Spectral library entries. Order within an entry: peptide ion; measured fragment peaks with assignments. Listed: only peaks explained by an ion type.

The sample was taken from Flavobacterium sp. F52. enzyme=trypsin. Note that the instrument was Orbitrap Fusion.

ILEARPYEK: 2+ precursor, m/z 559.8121
227.179	2	b_2+
357.189	2	internal EAR
382.209	5	y_6++
494.261	2	y_8-H2O++
503.269	33	y_8++
536.271	11	y_4+
551.304	2	precursor-NH3++
583.358	10	b_5+
692.367	2	y_5+
746.394	3	y_6-NH3+
763.401	19	y_6+
874.425	6	y_7-H2O+
892.451	100	y_7+
972.515	11	b_8+
1005.536	48	y_8+
Conf.: confident, 99%

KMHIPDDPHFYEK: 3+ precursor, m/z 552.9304
235.119	4	internal PH
251.152	10	internal HI
258.144	3	y_2-H2O+
269.105	4	internal MH
328.112	8	internal PDD
362.174	18	y_5++
379.190	5	b_3-H2O+
382.192	8	internal MHI
397.200	20	b_3+
401.700	8	y_6-H2O++
410.701	100	y_6++
419.202	12	b_7++
439.216	5	y_3+
466.553	11	y_11+++
468.212	5	y_7++
482.291	8	a_4+
510.228	4	y_12+++
510.284	37	b_4+
510.564	7	y_12+++ isotope
536.254	10	b_9++
545.251	8	internal PHFY
546.924	4	precursor-H2O+++
547.258	7	precursor-NH3+++
565.250	6	y_9-H2O++
574.254	36	y_9++
586.283	42	y_4+
609.788	6	b_10++
630.795	5	y_10++
674.287	7	internal PHFYE
691.324	14	b_11++
699.327	8	y_11++
699.825	10	y_11++ isotope
704.355	25	b_6-H2O+
723.342	28	y_5+
764.842	10	y_12++
820.394	19	y_6+
837.389	78	b_7+
935.431	5	y_7+
1147.506	15	y_9+
Conf.: confident, 99%

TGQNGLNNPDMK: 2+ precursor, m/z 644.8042
287.132	7	b_3+
490.231	26	y_4+
586.263	32	y_5-H2O+
604.274	13	y_5+
635.798	89	precursor-H2O++
636.290	100	precursor-NH3++
718.315	15	y_6+
831.407	8	y_7+
888.418	19	y_8+
Conf.: probable, 90%